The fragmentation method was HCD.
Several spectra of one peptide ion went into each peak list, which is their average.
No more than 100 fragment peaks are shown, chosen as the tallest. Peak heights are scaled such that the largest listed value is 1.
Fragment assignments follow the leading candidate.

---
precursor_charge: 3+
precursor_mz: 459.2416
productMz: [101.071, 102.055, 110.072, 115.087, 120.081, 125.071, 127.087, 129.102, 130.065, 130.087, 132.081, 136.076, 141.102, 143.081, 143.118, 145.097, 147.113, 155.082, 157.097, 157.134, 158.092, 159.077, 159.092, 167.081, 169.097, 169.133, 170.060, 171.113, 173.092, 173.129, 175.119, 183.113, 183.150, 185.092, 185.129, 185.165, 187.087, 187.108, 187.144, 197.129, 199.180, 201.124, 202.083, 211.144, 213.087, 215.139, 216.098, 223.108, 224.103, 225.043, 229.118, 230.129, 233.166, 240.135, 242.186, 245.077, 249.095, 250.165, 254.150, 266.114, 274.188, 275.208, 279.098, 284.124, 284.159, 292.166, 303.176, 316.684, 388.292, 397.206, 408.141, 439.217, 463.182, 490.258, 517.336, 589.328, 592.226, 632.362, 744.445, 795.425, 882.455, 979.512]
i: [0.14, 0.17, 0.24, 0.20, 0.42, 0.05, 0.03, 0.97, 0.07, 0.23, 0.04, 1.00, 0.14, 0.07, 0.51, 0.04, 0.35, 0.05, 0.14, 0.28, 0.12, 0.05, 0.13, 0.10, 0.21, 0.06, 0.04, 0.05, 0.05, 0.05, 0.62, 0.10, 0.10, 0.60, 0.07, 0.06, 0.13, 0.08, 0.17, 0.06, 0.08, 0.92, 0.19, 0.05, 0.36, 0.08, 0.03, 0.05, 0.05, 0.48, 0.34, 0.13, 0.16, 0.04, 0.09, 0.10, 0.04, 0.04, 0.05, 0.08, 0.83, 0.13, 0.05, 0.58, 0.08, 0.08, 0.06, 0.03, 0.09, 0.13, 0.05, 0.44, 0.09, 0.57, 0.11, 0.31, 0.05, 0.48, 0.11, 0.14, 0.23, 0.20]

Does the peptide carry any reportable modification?
No reportable modification.

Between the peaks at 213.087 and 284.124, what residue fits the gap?
Peak-to-peak difference 71.037; matches alanine (A), residue mass 71.037.

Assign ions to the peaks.
y1+ (147.11), y2+ (275.21), y3+ (388.29), y4+ (517.34), y5+ (632.36), y5++ (316.68), y6+ (795.43), y7+ (882.46), y8+ (979.51), y8++ (490.26), b2+ (213.09), b3+ (284.12), b4+ (397.21), y1-H2O+ (129.10), y1-NH3+ (130.09), y4-H2O++ (250.17), b3-H2O+ (266.11), a2+ (185.09), internal YDE (408.14), internal PSYD (463.18), internal PSYDE (592.23), immonium E (102.06), immonium Y (136.08)

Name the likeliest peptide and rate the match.
DPALPSYDELKK
Posterior probability: 99%
Close rivals: none

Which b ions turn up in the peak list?
b2, b3 and b4.

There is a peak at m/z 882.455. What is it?
m/z: 882.455 | Ion: y7+ | Description: the last 7 residues (SYDELKK), charge 1+

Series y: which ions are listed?
y1, y2, y3, y4, y5, y6, y7 and y8.